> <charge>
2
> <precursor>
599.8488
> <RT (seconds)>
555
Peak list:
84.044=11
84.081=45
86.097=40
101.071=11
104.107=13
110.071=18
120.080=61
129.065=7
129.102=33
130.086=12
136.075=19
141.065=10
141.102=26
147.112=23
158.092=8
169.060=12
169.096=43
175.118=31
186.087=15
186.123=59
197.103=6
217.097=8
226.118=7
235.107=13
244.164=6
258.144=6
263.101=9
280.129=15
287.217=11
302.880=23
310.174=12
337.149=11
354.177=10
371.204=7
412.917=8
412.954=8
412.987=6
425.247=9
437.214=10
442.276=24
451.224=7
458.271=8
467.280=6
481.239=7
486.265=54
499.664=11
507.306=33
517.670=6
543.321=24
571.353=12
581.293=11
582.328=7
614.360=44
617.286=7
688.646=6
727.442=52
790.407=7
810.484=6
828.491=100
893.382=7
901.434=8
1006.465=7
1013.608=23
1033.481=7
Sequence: GQK[Carbamidomethyl]TLATPAVR (strong, 90%)
Calculated monoisotopic mass: 1197.6830 Da
Source protein: Lipoamide acyltransferase component of branched-chain alpha-keto acid dehydrogenase complex, mitochondrial (Dbt, P53395)
Position in protein: 168-178
Stretches of unproven order: G1-Q2, P8-V10
Peaks accounted for: 84.04: immonium Q-NH3; 86.10: immonium L/I; 101.07: immonium Q; 158.09: a2; 169.06: b2-NH3; 175.12: y1; 186.09: b2; 354.18: b3-NH3; 371.20: b3; 425.25: y4-NH3; 442.28: y4; 507.31: y9++; 543.32: y5; 614.36: y6; 727.44: y7; 810.48: y8-H2O; 828.49: y8; 1013.61: y9

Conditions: Sample from Mus musculus. The sample: treatment: anti-DBT antibody pull-down. The enzyme used for digestion was trypsin. Acquisition: HCD on Q Exactive.